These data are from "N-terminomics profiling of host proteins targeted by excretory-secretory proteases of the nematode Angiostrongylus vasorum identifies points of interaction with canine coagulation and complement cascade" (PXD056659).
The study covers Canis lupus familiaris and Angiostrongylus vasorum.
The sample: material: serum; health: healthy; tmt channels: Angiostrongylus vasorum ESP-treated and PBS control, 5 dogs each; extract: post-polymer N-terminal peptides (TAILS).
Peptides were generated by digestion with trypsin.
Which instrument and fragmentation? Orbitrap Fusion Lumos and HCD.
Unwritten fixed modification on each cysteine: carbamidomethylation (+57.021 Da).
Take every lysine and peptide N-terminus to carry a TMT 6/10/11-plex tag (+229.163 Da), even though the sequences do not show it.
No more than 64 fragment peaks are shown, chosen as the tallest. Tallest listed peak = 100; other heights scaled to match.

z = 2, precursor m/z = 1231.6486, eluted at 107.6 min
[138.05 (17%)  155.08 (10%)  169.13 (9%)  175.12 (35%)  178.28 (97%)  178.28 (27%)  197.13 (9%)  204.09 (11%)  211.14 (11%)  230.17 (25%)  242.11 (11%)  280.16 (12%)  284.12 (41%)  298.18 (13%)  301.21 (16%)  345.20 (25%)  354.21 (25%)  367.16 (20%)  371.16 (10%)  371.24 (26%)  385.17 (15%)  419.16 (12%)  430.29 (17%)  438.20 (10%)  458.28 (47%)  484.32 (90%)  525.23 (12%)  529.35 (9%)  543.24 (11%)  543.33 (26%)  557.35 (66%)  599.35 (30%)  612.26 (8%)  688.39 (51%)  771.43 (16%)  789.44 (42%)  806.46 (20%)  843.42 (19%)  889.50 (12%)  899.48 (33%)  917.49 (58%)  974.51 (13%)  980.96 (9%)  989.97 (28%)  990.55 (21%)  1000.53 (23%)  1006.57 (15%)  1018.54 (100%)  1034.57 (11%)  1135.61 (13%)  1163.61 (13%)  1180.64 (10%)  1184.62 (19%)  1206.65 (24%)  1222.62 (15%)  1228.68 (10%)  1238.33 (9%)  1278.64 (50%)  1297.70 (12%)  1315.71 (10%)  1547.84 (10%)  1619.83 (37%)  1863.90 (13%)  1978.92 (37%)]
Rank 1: DIVMTQTPLSLSVSPGETASIS
Probability correct: 90%
Modified residues: only the fixed ones | Molecular formula: C103[13C]4H181N24[15N]O38S | Error: +0.1 ppm | Share of listed intensity explained: 44% | Measured neutral mass: 2461.283 Da | Cleavage: one end was not made by the enzyme
Marked peaks: whole tag 230.17, int(SPG) 242.11, int(PLS-H2O) 280.16, int(PGE) 284.12, int(PLS) 298.18, b1 345.20, int(SPGE) 371.16, int(PGET) 385.17, a2 430.29, b2 458.28, a3 529.35, int(PGETAS) 543.24, b3 557.35, b4 688.39, b5-H2O 771.43, b5 789.44, a6 889.50, b6-H2O 899.48, b6 917.49, a7 990.55, b7-H2O 1000.53, b7 1018.54, b9 1228.68, b10-H2O 1297.70, b10 1315.71